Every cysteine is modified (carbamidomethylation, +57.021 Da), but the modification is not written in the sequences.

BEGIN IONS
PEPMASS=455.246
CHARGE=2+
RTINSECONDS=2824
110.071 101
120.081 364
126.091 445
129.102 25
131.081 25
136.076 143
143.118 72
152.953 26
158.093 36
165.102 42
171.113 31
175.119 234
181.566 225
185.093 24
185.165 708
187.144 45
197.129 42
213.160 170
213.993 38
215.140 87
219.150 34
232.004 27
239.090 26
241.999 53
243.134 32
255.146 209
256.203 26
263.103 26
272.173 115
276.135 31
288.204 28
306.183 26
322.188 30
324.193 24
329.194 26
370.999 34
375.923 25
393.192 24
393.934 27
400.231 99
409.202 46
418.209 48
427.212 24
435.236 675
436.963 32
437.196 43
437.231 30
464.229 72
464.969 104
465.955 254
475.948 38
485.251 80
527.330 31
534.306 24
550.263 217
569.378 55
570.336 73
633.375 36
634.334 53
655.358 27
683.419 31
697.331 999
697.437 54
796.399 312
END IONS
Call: IVFDYPR - 0.99
Molecular formula: C44H64N10O11
Theoretical neutral mass: 908.4756 Da
Bonds covered: 6 of 6
Neutral mass: 908.477 Da
Order not shown by the fragments: none
Labelled peaks: imm F 120.081, imm Y 136.076, y1-NH3 158.093, y1 175.119, a2 185.165, b2 213.160, y2-NH3 255.146, int FD 263.103, y2 272.173, y3-NH3 418.209, y3 435.236, y4 550.263, y5 697.331, y6 796.399

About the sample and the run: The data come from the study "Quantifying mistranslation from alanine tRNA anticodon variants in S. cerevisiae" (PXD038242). Origin (species): Saccharomyces cerevisiae. Experimental condition: material: cells; medium: medium lacking leucine and uracil. Cleavage enzyme: trypsin. Instrument: Orbitrap Eclipse; fragmentation: HCD.